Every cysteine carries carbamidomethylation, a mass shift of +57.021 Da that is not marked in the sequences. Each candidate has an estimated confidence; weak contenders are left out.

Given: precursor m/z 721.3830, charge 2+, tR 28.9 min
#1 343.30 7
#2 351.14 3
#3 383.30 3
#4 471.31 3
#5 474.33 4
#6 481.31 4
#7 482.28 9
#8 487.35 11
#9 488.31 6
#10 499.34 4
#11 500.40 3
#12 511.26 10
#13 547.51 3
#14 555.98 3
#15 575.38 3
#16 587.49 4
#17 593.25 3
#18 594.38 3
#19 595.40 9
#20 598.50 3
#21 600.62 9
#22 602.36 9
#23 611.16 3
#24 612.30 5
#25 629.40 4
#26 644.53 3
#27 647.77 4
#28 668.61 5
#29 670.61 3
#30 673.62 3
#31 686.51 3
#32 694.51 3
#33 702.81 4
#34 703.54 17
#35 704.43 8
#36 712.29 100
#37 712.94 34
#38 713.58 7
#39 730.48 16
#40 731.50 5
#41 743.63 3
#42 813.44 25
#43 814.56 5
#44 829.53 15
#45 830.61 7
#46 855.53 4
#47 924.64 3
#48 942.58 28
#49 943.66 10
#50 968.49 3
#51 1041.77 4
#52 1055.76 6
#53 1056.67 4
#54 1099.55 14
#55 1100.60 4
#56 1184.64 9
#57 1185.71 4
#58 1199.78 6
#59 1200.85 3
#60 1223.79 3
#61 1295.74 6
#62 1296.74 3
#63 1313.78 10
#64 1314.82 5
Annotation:
343.30  y_3 +PVK
474.33  y_4 +M
587.49  y_5 +I
813.44  y_7 +PE
942.58  y_8 +E
1055.76  y_9 +I
1184.64  y_10 +E
1313.78  y_11 +E
629.40  b_5
855.53  b_7 +PE
968.49  b_8 +I
1099.55  b_9 +M
924.64  y_8-H2O
482.28  b_4-H2O
612.30  b_5-NH3
712.29  parent-H2O++
814.56  y_7 isotope
943.66  y_8 isotope
1056.67  y_9 isotope
1100.60  b_9 isotope
1185.71  y_10 isotope
1314.82  y_11 isotope
Call: KEEIEPEIMPVK
Chance of being right: 0.99
Modifications: none | Calculated monoisotopic mass: 1440.7534 Da | Bond coverage: 8 of 11 | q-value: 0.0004 | Species: Bacillus subtilis | Observed mass: 1440.751 Da | Termini: one end was not made by the enzyme

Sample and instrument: Sample origin: Bacillus subtilis subsp. subtilis str. 168. Recorded for this sample: strain: 168 trp+; material: cells (intracellular proteins); extract: Lys-C digest; method: LTQ Orbitrap Elite, CID. Frag. method: CID. Fragment tolerance: 0.5 m/z.